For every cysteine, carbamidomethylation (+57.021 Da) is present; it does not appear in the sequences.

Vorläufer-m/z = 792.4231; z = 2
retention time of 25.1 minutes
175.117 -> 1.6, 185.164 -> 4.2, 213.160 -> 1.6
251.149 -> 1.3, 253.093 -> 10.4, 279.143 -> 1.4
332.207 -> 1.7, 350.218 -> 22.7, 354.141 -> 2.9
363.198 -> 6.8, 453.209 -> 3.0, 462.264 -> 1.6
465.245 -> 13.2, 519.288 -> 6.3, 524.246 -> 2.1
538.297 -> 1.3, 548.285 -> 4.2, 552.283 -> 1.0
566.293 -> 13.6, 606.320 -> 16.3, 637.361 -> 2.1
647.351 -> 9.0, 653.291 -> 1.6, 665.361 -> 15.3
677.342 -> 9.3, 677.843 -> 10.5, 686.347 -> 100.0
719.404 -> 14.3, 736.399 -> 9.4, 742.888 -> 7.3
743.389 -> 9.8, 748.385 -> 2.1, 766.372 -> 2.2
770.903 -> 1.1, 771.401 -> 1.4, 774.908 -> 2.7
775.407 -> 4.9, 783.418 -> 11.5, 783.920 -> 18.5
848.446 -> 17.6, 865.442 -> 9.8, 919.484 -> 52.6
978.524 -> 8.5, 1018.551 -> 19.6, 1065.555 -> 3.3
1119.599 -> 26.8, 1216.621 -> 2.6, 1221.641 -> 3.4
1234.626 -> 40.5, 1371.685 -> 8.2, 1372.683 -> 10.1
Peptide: VIHDTVAEISGVSTR
ID confidence: 99%
Modifications: none; Formula: C67H114N20O24; Theoretical neutral mass: 1582.8315 Da; Error: +0.1 ppm; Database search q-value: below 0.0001; Organism: Ferrimicrobium acidiphilum; Measured neutral mass: 1582.832 Da; Order taken from the database: S13-T14
Ions assigned: y13++ = 686.347, y9 = 919.484, y12 = 1234.626, y11 = 1119.599, b3 = 350.218, y10 = 1018.551, precursor-H2O++ iso1 = 783.920, y8 = 848.446, y6 = 606.320, b6 = 665.361, y7 = 719.404, b5 = 566.293, b4 = 465.245, precursor-H2O++ = 783.418, y13-H2O++ iso1 = 677.843, internal HD = 253.093, y13 iso1 = 1372.683, b8 = 865.442, y14++ iso1 = 743.389, b7 = 736.399, y13-H2O++ = 677.342, b6-H2O = 647.351, b9 = 978.524, y13 = 1371.685, y14++ = 742.888, y3 = 363.198, y5 = 519.288, a2 = 185.164, b5-H2O = 548.285, b12 = 1221.641, b10 = 1065.555, internal HDTV = 453.209, internal HDT = 354.141, y12-H2O = 1216.621, b3-H2O = 332.207, y4 = 462.264, b2 = 213.160, y1 = 175.117, internal IH = 251.149, a5 = 538.297

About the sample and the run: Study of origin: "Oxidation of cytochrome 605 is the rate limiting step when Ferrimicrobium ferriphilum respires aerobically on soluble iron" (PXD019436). In terms of species, the sample is from Ferrimicrobium acidiphilum DSM 19497. Experimental condition: strain: DSM 19497; material: cells. The sample was digested using trypsin. Note that the data were acquired on Orbitrap Fusion with HCD fragmentation.